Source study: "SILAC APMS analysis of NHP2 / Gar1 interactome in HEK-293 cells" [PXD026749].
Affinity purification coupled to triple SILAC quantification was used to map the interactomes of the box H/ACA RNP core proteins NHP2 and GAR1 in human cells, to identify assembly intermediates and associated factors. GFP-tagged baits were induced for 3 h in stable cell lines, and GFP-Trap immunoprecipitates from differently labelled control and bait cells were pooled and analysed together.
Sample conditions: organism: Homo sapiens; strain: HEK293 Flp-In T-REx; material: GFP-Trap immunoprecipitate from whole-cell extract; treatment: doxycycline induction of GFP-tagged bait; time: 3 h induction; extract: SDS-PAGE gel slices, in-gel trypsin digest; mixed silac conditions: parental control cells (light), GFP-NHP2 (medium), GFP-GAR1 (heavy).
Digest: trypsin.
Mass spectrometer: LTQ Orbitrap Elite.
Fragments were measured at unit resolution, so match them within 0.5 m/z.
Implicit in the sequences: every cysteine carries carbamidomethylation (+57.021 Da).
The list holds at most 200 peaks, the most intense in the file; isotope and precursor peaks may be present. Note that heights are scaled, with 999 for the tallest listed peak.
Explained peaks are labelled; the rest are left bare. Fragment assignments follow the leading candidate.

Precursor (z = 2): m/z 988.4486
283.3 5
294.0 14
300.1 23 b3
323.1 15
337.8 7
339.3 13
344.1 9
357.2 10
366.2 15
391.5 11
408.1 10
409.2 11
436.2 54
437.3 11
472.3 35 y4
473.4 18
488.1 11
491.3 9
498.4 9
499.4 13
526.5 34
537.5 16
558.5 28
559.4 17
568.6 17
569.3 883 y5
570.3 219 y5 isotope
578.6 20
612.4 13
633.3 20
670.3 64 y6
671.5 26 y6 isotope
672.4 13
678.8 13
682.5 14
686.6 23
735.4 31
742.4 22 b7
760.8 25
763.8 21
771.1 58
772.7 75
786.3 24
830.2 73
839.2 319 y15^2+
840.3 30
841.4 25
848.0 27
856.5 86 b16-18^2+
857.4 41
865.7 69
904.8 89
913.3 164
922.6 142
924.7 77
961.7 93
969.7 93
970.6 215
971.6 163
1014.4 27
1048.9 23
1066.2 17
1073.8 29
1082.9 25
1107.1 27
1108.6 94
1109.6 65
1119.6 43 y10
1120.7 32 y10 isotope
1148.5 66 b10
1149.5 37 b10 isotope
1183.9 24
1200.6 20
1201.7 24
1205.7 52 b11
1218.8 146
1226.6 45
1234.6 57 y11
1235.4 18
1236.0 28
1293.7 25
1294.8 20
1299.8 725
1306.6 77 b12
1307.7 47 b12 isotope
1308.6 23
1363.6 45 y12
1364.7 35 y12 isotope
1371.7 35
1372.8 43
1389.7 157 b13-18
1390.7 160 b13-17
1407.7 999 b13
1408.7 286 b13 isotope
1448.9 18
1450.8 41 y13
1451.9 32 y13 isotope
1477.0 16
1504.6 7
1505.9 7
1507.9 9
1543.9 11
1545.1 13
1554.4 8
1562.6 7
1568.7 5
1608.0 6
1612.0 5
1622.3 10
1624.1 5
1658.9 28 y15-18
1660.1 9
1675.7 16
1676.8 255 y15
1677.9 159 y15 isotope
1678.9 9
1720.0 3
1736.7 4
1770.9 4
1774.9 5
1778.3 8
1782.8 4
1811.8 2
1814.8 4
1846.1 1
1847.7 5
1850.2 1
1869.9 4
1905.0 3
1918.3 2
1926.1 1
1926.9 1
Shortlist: {"NGQPESEDKYGTTPPQLD": "99%"}
Modified residues: none | Molecular formula: C83H126N22O34 | Calculated mass: 1974.8807 Da | Precursor error: +1.0 ppm | Bonds covered: 10 of 17 | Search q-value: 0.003 | Specificity: one end was not made by the enzyme | Order not shown by the fragments: N1-Q3, P4-E5, K9-Y10, P15-D18